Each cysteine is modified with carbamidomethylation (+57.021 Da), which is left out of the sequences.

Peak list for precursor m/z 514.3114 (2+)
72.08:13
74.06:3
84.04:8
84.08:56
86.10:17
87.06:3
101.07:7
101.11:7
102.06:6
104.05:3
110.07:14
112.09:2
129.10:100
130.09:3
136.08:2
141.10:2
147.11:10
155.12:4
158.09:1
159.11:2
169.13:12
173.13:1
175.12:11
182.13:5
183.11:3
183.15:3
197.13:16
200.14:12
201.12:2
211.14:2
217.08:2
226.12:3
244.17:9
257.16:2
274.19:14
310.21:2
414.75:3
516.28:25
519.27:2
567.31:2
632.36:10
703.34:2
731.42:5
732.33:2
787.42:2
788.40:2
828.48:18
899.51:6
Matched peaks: 147.11 = y1 +K, 244.17 = y2 +P, 519.27 = y5 +SST, 632.36 = y6 +I, 731.42 = y7 +V, 828.48 = y8 +P, 414.75 = y8 2+, 899.51 = y9 +A, 200.14 = b2 +KA, 129.10 = y1-H2O, 130.09 = y1-NH3, 182.13 = b2-H2O, 183.11 = b2-NH3, 101.11 = a1, 310.21 = int(PVI), 72.08 = imm(V), 74.06 = imm(T), 84.08 = imm(K-NH3), 86.10 = imm(L/I)
Proposed peptides:
#1 KAPVISSTPK: 99%
Formula: C46H82N12O14
Intensity explained: 65%
Bond coverage: 7 of 9
Order not fixed by the main ion series: S6-T8

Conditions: Organism of origin: Homo sapiens. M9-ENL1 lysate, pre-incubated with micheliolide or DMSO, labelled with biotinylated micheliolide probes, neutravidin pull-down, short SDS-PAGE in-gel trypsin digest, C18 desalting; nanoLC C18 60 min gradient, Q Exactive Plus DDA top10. Protein cleavage by trypsin. The instrument was Q Exactive Plus, and the fragmentation method was HCD.